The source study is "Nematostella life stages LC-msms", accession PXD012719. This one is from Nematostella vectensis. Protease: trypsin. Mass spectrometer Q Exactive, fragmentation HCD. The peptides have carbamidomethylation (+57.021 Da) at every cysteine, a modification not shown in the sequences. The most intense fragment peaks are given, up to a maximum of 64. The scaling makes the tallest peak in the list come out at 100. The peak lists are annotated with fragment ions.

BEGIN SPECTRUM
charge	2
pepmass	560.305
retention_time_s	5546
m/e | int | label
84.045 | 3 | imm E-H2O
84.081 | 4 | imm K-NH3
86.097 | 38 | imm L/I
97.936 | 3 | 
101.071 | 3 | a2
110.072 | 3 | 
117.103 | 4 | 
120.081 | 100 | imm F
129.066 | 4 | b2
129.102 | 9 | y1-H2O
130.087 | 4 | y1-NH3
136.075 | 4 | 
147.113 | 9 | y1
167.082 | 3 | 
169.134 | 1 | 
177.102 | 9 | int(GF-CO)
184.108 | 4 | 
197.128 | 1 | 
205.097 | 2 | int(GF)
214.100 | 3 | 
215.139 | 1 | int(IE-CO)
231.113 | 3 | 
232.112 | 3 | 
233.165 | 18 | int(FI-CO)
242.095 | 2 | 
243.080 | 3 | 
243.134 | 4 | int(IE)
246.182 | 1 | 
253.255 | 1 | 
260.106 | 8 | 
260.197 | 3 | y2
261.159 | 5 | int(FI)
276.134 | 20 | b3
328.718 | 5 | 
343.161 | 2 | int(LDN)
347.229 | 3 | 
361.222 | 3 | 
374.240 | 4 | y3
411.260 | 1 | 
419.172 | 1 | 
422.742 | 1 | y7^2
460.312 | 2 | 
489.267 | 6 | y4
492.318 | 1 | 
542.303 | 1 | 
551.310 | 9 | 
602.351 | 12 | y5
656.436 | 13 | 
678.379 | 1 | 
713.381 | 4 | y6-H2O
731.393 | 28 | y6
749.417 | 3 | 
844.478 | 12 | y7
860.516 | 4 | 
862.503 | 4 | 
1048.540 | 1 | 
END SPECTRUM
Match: AGFIELDNLK
Match confidence: 99%
Alternative assignments: none close
Mods: none; Molecular formula: C51H82N12O16; Monoisotopic mass: 1118.5972 Da; Explained intensity: 75%; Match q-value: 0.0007; Neutral mass: 1118.595 Da